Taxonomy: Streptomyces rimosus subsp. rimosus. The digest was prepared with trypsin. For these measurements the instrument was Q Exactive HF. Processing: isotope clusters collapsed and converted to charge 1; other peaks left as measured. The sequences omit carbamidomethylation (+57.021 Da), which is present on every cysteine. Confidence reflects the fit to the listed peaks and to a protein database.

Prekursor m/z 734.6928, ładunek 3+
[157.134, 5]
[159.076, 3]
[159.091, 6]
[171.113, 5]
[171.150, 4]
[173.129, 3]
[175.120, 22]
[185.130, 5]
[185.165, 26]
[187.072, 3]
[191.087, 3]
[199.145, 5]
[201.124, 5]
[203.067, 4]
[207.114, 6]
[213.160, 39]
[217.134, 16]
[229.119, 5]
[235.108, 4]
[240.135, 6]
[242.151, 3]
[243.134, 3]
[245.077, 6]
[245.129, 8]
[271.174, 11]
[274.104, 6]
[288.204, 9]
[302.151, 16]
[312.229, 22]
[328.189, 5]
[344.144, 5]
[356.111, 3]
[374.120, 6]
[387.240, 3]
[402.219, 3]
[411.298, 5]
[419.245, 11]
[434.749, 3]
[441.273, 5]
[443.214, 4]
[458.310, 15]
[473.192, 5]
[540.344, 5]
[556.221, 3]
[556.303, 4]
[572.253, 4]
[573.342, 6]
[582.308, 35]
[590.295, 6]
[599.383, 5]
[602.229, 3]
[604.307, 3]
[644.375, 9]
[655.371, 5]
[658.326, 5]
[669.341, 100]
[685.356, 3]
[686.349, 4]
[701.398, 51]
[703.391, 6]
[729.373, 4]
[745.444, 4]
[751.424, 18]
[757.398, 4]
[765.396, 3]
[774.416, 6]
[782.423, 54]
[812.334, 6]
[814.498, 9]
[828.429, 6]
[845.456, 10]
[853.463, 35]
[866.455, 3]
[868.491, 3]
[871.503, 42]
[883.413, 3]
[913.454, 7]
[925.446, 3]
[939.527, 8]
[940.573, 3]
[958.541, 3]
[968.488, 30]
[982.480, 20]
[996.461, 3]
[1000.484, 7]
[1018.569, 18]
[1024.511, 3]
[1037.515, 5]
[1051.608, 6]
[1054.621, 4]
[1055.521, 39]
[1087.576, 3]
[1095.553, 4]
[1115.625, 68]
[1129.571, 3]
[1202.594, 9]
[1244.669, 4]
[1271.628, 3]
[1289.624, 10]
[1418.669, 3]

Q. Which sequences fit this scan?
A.
- VLVVEDEESFSDALSYMLR, 99%

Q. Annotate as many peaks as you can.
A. internal AL-CO = 157.13, internal DA-CO = 159.08, internal VV-CO = 171.15, internal LS-CO = 173.13, y1 = 175.12, internal AL = 185.13, a2 = 185.17, internal DA = 187.07, internal VV = 199.15, internal LS = 201.12, internal SD = 203.07, internal SF-CO = 207.11, b2 = 213.16, internal VE = 229.12, internal SF = 235.11, internal ED = 245.08, y2-NH3 = 271.17, internal SDA = 274.10, y2 = 288.20, b3 = 312.23, internal VVE = 328.19, internal VED = 344.14, internal EDE-H2O = 356.11, internal EDE = 374.12, y3-NH3 = 402.22, b4 = 411.30, y3 = 419.25, internal LVVE = 441.27, internal VVED = 443.21, internal VEDE = 473.19, b5 = 540.34, y4 = 582.31, b6 = 655.37, y5 = 669.34, y6-NH3 = 765.40, y6 = 782.42, y7 = 853.46, b8 = 913.45, y8 = 968.49, b9-H2O = 982.48, b9 = 1000.48, y9-H2O = 1037.52, y9 = 1055.52, y10 = 1202.59, y11 = 1289.62, y12 = 1418.67

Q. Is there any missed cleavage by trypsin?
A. No.